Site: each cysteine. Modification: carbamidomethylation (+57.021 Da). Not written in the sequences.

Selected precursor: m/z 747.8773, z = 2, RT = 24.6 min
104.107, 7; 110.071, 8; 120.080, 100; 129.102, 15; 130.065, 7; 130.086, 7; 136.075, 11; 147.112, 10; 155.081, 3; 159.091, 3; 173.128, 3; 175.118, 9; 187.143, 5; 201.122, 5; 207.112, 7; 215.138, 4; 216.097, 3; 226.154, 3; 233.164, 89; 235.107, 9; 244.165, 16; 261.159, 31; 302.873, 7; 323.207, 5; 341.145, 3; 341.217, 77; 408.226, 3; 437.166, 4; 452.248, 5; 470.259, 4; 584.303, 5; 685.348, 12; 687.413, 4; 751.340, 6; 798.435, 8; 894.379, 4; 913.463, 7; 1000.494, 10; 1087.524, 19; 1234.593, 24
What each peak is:
| m/z | ion |
|---|---|
| 147.112 | y1+ |
| 244.165 | y2+ |
| 341.217 | y3+ |
| 470.259 | y4+ |
| 584.303 | y5+ |
| 685.348 | y6+ |
| 798.435 | y7+ |
| 913.463 | y8+ |
| 1000.494 | y9+ |
| 1087.524 | y10+ |
| 1234.593 | y11+ |
| 261.159 | b2+ |
| 408.226 | b3+ |
| 129.102 | y1-H2O+ |
| 130.086 | y1-NH3+ |
| 226.154 | y2-H2O+ |
| 323.207 | y3-H2O+ |
| 452.248 | y4-H2O+ |
| 233.164 | a2+ |
| 187.143 | IT-CO internal |
| 207.112 | FS-CO internal |
| 215.138 | IT internal |
| 216.097 | TN internal |
| 235.107 | FS internal |
| 341.145 | NEP internal |
| 437.166 | FSSD internal |
| 120.080 | immonium F |
Rank 1: FIFSSDITNEPPK
Chance of being right: 99%
Close rivals: none in contention
Modifications: none
Monoisotopic mass: 1493.7402 Da
Precursor mass error: -0.1 ppm
Matched intensity: 86%
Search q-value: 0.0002
Protein's organism: Mus musculus
Precursor neutral mass: 1493.740 Da
Stretches of unproven order: F1-I2

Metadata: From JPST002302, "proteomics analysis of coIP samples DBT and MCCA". The sample comes from Mus musculus. Recorded for this sample: genotype: wild type; treatment: anti-MCCA antibody pull-down. Protein cleavage by trypsin. Fragmentation by HCD; spectra measured on Q Exactive.